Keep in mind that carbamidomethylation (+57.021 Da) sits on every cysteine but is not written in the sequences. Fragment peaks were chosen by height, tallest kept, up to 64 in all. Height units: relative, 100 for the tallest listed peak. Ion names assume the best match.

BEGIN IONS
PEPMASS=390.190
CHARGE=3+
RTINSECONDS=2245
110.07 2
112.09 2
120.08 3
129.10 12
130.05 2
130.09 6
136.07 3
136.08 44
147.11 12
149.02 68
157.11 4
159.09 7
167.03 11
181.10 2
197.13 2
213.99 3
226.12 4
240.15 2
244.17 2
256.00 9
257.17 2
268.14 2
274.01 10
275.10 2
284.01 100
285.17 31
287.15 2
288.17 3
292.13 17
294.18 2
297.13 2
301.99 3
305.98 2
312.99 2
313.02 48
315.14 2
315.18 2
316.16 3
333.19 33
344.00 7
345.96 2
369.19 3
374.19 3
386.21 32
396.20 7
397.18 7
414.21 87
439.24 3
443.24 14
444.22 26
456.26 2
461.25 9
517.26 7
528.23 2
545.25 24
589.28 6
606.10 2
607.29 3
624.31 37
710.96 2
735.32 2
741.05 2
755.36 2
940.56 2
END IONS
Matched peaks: y1 = 147.11 | y2 = 333.19 | y3 = 461.25 | y4 = 624.31 | y5 = 755.36 | b2 = 285.17 | b3 = 414.21 | b4 = 545.25 | y1-18 = 129.10 | y1-17 = 130.09 | y2-18 = 315.18 | y2-17 = 316.16 | y3-18 = 443.24 | y3-17 = 444.22 | y4-17 = 607.29 | b2-17 = 268.14 | b3-18 = 396.20 | b3-17 = 397.18 | b4-17 = 528.23 | a2 = 257.17 | a3 = 386.21 | a4 = 517.26 | int. QW-28 = 287.15 | int. YQ = 292.13 | int. QW = 315.14 | immonium R-17 = 112.09 | immonium Y = 136.08 | immonium W = 159.09
Top hit: RQEMYQWK
Match confidence: confident
Mods: none
Chemical formula: C52H77N15O14S
Theoretical neutral mass: 1167.5495 Da
Intensity explained: 57%
Bond coverage: 6 of 7
Measured neutral mass: 1167.548 Da
Order not fixed by the main ion series: R1-Q2

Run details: Organism(s): Homo sapiens. Ion dissociation was performed by HCD.